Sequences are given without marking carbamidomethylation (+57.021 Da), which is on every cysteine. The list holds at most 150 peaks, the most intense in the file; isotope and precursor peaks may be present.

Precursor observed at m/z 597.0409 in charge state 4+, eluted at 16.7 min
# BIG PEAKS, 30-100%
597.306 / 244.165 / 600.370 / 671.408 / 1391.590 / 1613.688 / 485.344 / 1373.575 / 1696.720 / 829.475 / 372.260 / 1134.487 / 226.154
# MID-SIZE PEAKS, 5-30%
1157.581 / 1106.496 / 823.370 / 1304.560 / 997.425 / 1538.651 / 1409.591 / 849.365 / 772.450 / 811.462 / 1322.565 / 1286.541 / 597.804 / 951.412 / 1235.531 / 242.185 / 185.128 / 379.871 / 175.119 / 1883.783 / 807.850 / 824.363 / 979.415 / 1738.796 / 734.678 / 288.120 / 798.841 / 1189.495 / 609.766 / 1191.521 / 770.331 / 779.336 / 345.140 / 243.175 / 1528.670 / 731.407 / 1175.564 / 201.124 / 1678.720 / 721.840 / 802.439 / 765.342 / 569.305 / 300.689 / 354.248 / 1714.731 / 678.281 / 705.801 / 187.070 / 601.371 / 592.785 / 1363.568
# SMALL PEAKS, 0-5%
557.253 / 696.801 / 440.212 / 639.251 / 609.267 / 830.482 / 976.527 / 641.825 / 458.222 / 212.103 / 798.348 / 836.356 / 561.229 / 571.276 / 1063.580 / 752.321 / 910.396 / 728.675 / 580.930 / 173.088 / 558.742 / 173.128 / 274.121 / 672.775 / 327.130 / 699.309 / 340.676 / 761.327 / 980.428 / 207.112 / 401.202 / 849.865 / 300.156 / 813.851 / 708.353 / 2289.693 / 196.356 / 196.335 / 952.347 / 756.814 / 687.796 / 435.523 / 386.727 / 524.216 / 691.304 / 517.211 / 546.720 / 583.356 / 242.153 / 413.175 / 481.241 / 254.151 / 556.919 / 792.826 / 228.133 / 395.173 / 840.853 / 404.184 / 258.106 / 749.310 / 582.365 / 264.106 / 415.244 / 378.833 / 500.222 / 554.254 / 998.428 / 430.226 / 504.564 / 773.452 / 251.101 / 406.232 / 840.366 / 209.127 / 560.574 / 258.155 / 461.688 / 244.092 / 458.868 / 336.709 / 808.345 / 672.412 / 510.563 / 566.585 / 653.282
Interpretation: ALDDRHDSSHTSSFGTADIKPK, probability 99%
Formula: C100H157N31O37 | Monoisotopic mass: 2384.1357 Da | Mass error: -0.5 ppm | Bond coverage: 18 of 21 | Source protein: Uncharacterized protein (SMACR_05340, A0A8S8ZSR6) | Protein positions: 177-198 | Protein's organism: Sordaria macrospora | Precursor neutral mass: 2384.134 Da | Order taken from the database: A1-L2, D4-R5, P21-K22
Marked peaks:
  244.165 y2
  372.260 y3
  485.344 y4
  243.175 y4^2+
  600.370 y5
  300.689 y5^2+
  671.408 y6
  772.450 y7
  386.727 y7^2+
  258.155 y7^3+
  829.475 y8
  415.244 y8^2+
  976.527 y9
  1063.580 y10
  185.128 b2
  300.156 b3
  571.276 b5
  708.353 b6
  823.370 b7
  910.396 b8
  997.425 b9
  1134.487 b10
  378.833 b10^3+
  1235.531 b11
  1322.565 b12
  1409.591 b13
  1613.688 b15
  1714.731 b16
  226.154 y2-H2O
  354.248 y3-H2O
  582.365 y5-H2O
  811.462 y8-H2O
  406.232 y8-H2O^2+
  554.254 b5-NH3
  691.304 b6-NH3
  979.415 b9-H2O
  558.742 b10-H2O^2+
  609.267 b11-H2O^2+
  609.766 b11-NH3^2+
  1304.560 b12-H2O
  653.282 b12-NH3^2+
  1391.590 b13-H2O
  696.801 b13-NH3^2+
  1538.651 b14-H2O
  770.331 b14-NH3^2+
  798.348 b15-H2O^2+
  798.841 b15-NH3^2+
  1696.720 b16-H2O
  849.365 b16-NH3^2+
  1883.783 b18-NH3
  1106.496 a10
  592.785 precursor-NH3^4+
  187.070 int AD
  242.185 int IK
  288.120 int TAD
  345.140 int GTAD
  401.202 int TADI
  413.175 int SSHT
  524.216 int DDRH
  601.371 y5 iso1
  672.412 y6 iso1
  773.452 y7 iso1
  830.482 y8 iso1
  849.865 b16-NH3^2+ iso1
  998.428 b9 iso1

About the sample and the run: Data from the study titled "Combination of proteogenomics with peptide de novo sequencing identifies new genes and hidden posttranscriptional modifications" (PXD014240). The sample is from Sordaria macrospora. Enzyme used for proteolysis: trypsin.